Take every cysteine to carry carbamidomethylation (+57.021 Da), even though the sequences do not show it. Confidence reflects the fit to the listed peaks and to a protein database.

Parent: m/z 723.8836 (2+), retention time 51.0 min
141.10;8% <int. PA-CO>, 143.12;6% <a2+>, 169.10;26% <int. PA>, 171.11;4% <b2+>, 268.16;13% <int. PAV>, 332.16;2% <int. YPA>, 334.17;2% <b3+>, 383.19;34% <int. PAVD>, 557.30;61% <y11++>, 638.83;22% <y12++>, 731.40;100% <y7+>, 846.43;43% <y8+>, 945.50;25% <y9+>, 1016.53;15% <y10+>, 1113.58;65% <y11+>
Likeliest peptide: GIYPAVDPLASTSR
How sure: high
Modified residues: none
Formula: C64H103N17O21
Calculated mass: 1445.7514 Da
Share of listed intensity explained: 100%
Bond coverage: 6 of 13
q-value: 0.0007
Order taken from the database: G1-I2, P8-R14

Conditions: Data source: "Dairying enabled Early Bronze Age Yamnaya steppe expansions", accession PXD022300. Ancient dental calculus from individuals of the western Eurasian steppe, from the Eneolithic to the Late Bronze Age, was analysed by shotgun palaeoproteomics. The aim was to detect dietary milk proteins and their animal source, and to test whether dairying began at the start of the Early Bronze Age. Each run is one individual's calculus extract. Experimental condition: organism: Homo sapiens; material: dental calculus (ancient). Proteolysis: trypsin. Data acquired on Q Exactive HF.